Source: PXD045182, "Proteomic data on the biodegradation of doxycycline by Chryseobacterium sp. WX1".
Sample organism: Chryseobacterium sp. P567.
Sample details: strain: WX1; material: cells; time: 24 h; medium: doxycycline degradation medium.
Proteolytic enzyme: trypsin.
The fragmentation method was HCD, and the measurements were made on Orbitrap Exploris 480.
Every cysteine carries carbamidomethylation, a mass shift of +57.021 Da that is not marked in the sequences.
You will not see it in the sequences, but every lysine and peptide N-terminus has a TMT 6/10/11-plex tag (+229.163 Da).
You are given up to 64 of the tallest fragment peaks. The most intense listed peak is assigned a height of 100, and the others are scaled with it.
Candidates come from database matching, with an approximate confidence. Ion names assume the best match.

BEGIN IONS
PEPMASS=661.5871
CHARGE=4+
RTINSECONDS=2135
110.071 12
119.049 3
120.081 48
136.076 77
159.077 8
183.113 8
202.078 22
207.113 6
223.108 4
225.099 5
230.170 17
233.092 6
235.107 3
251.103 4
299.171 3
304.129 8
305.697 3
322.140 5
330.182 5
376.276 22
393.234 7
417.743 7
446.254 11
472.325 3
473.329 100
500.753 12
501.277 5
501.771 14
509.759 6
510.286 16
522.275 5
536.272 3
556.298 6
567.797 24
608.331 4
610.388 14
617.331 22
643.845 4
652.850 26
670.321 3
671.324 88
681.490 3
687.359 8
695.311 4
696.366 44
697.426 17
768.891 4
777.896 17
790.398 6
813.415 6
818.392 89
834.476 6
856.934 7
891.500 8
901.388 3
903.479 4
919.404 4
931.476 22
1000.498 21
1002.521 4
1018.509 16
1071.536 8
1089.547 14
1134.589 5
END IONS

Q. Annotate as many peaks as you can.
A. y1 +K 376.276 | y2 +P 473.329 | y3 +H 610.388 | y3++ 305.697 | y4 +S 697.426 | y5 +H 834.476 | y5++ 417.743 | y6 +G 891.500 | y6++ 446.254 | y7++ +Q 510.286 | y8 +N[Deamidated] 1134.589 | y8++ 567.797 | y9++ +V 617.331 | y10++ +A 652.850 | y11++ +S 696.366 | y12++ +Y 777.896 | y13++ +A 813.415 | y14++ +S 856.934 | b1 +Y 393.234 | b2 +Y 556.298 | b3 +D 671.324 | b4 +F 818.392 | b5 +L 931.476 | b6 +S 1018.509 | b7 +A 1089.547 | y7-H2O++ 501.277 | y7-NH3++ 501.771 | y9-H2O++ 608.331 | y10-H2O++ 643.845 | y11-H2O++ 687.359 | y12-H2O++ 768.891 | b6-H2O 1000.498 | b7-H2O 1071.536 | a4 790.398 | a5 903.479 | internal SA 159.077 | internal AY-CO 207.113 | internal YS-CO 223.108 | internal HS 225.099 | internal YS-H2O 233.092 | internal AY 235.107 | internal YS 251.103 | internal SAY-H2O 304.129 | internal SAY 322.140 | immonium H 110.071 | immonium F 120.081 | immonium Y 136.076 | tag ion 230.170

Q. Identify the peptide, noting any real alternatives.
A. YYDFLSAYSAVN[Deamidated]QGHSHPK
Est. probability: 95%

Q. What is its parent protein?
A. ornithine aminotransferase (rocD, A0AAD0YWK2, Chryseobacterium indologenes), residues 48 to 66 (other genes whose proteins hold it: 2).

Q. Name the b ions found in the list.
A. b1, b2, b3, b4, b5, b6 and b7.